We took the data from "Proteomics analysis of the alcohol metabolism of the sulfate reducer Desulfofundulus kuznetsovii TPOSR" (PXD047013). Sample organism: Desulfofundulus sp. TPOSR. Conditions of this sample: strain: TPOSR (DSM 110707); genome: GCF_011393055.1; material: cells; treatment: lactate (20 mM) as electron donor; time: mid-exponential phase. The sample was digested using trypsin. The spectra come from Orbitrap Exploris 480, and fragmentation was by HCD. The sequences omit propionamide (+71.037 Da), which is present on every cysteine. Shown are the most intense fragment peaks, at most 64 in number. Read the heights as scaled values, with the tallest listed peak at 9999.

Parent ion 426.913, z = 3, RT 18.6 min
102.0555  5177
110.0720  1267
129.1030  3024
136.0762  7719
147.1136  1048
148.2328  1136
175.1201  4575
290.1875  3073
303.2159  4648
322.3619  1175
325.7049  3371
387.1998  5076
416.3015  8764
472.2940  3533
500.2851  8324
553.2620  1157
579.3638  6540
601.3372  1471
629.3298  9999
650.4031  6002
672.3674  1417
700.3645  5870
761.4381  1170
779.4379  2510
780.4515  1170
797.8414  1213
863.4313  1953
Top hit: RETLEAYIKR, very strong
Mods: none
Matched intensity: 89%
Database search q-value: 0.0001
Measured neutral mass: 1277.717 Da
Matched peaks: [(175.1201, "y1"), (303.2159, "y2"), (416.3015, "y3"), (579.3638, "y4"), (290.1875, "y4(2+)"), (650.4031, "y5"), (325.7049, "y5(2+)"), (779.4379, "y6"), (387.1998, "b3"), (500.2851, "b4"), (629.3298, "b5"), (700.3645, "b6"), (863.4313, "b7"), (761.4381, "y6-H2O"), (472.2940, "a4"), (601.3372, "a5"), (672.3674, "a6"), (102.0555, "immonium E"), (136.0762, "immonium Y")]